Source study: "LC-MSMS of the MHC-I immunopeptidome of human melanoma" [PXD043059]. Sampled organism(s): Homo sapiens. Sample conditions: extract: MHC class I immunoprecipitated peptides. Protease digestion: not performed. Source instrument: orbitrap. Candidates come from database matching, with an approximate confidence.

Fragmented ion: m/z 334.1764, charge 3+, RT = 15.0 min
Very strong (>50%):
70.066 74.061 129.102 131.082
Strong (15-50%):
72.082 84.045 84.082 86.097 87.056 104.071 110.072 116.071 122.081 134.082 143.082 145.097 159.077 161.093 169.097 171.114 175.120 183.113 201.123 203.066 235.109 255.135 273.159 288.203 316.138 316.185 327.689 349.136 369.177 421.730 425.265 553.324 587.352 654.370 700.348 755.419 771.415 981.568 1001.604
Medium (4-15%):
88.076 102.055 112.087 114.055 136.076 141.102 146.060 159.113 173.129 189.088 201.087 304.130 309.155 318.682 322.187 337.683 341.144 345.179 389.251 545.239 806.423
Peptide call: SASTTQHLR
Conf.: very high, 99%
Elemental formula: C40H69N15O15
Monoisotopic mass: 999.5098 Da
Mass error: -2.4 ppm
Share of listed intensity explained: 36%
Bonds covered: 7 of 8
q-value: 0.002
From protein: Centrosomal protein of 192 kDa (CEP192, Q8TEP8)
Residues: 1793-1801
Fragment ions: 175.12 y1 | 288.20 y2 | 425.27 y3 | 553.32 y4 | 654.37 y5 | 327.69 y5(2+) | 755.42 y6 | 421.73 y7(2+) | 159.08 b2 | 318.68 y5-H2O(2+) | 131.08 a2 | 74.06 imm. T | 84.05 imm. Q-NH3 | 86.10 imm. L/I | 110.07 imm. H | 112.09 imm. R-NH3